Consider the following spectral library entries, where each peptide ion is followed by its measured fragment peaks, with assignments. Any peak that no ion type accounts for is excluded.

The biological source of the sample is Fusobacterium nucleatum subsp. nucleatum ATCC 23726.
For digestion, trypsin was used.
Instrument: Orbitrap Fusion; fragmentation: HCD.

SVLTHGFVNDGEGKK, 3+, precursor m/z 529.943
147.113[359] <y1>
159.113[1000] <a2>
187.108[159] <b2>
296.136[51] <internal THG>
332.230[105] <y3>
334.188[53] <internal LTH-H2O>
352.198[55] <internal LTH>
409.220[62] <internal LTHG>
518.294[218] <y5>
585.291[44] <y11-H2O^2>
594.295[191] <y11^2>
595.319[51] <b6>
633.320[102] <y6>
644.818[91] <y12^2>
701.359[66] <y13^2>
742.388[93] <b7>
747.365[153] <y7>
846.432[73] <y8>
993.503[59] <y9>
1033.501[51] <y10-NH3>
1050.521[201] <y10>
Probability correct: 99%

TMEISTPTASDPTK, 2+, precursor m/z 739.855
129.102[187] <y1-H2O>
130.087[62] <y1-NH3>
131.082[38] <internal AS-CO>
141.066[42] <internal AS-H2O>
147.113[221] <y1>
159.077[73] <internal AS>
171.113[69] <internal TP-CO>
181.098[39] <internal TP-H2O>
199.108[114] <internal TP>
201.124[64] <internal IS>
205.100[1000] <a2>
215.140[188] <internal EI-CO>
233.096[771] <b2>
243.135[54] <internal EI>
248.161[94] <y2>
252.135[51] <internal PTA-H2O>
256.094[47] <internal ASD-H2O>
261.091[178] <internal ME>
270.146[56] <internal PTA>
274.104[36] <internal ASD>
327.204[85] <y3-H2O>
334.143[38] <a3>
344.128[65] <b3-H2O>
345.214[799] <y3>
357.178[39] <internal PTAS>
362.139[636] <b3>
460.242[134] <y4>
472.205[400] <internal PTASD>
475.223[35] <b4>
547.274[161] <y5>
618.311[127] <y6>
719.358[70] <y7>
798.401[77] <y8-H2O>
816.412[737] <y8>
899.449[33] <y9-H2O>
917.460[180] <y9>
986.482[35] <y10-H2O>
1004.491[481] <y10>
1117.575[157] <y11>
1246.618[110] <y12>
Probability correct: 99%

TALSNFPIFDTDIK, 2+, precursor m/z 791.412
145.097[528] <a2>
147.113[242] <y1>
173.092[735] <b2>
260.198[278] <y2>
268.166[73] <b3-H2O>
286.177[169] <b3>
297.156[83] <internal LSN-H2O>
315.168[87] <internal LSN>
332.109[70] <internal DTD>
349.152[122] <internal SNF>
355.198[91] <b4-H2O>
358.214[138] <internal FPI>
364.151[76] <internal FDT>
373.209[50] <b4>
375.225[82] <y3>
470.227[42] <b5-NH3>
473.241[318] <internal PIFD>
476.272[279] <y4>
479.179[230] <internal FDTD>
574.289[82] <internal PIFDT>
591.300[206] <y5>
616.311[61] <b6-H2O>
689.317[591] <internal PIFDTD>
738.370[388] <y6>
851.451[93] <y7>
930.500[53] <y8-H2O>
948.505[1000] <y8>
1095.574[164] <y9>
1209.614[57] <y10>
1296.649[141] <y11>
Probability correct: 99%

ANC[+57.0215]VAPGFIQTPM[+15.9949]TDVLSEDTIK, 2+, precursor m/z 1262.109
186.087[193] <b2>
260.197[83] <y2>
302.150[839] <internal PGF>
331.144[228] <internal C[+57.0215]VA>
346.118[1000] <b3>
361.245[99] <y3>
373.188[145] <internal APGF>
374.150[127] <internal NC[+57.0215]V>
415.234[290] <internal PGFI>
428.160[109] <b4-NH3>
445.187[309] <b4>
461.171[154] <internal PM[+15.9949]TD>
476.272[142] <y4>
488.229[77] <a5>
516.224[130] <b5>
543.293[283] <internal PGFIQ>
560.240[147] <internal PM[+15.9949]TDV>
605.317[145] <y5>
644.341[269] <internal PGFIQT>
682.835[88] <y12^2>
692.348[424] <y6>
805.432[302] <y7>
817.368[101] <b8>
904.500[235] <y8>
1019.527[167] <y9>
1120.574[97] <y10>
1300.665[836] <y12-CH4SO>
1364.663[582] <y12>
1401.711[246] <y13-CH4SO>
1465.712[166] <y13>
1576.741[114] <y14-NH3>
1642.853[82] <y15-CH4SO>
1706.844[91] <y15>
1943.988[119] <y18-CH4SO>
Probability correct: 99%

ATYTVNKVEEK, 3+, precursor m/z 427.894
129.102[495] <y1-H2O>
130.086[152] <y1-NH3>
136.076[1000] <imm. Y>
145.097[286] <a2>
147.113[178] <y1>
155.082[30] <b2-H2O>
173.092[131] <b2>
258.145[168] <y2-H2O>
276.156[124] <y2>
315.167[35] <internal TVN>
342.214[115] <internal VNK>
348.156[34] <internal TYT-H2O>
357.214[27] <internal KVE>
358.162[22] <internal VEE>
366.167[18] <internal TYT>
373.707[40] <y6^2>
387.189[186] <y3-H2O>
405.199[103] <y3>
423.241[35] <y7^2>
441.283[60] <internal VNKV>
443.262[34] <internal TVNK>
471.258[61] <internal NKVE>
473.765[45] <y8^2>
486.257[32] <y4-H2O>
504.268[212] <y4>
614.353[17] <y5-H2O>
632.363[113] <y5>
728.395[23] <y6-H2O>
729.381[58] <y6-NH3>
746.406[259] <y6>
845.474[111] <y7>
946.522[86] <y8>
Probability correct: 99%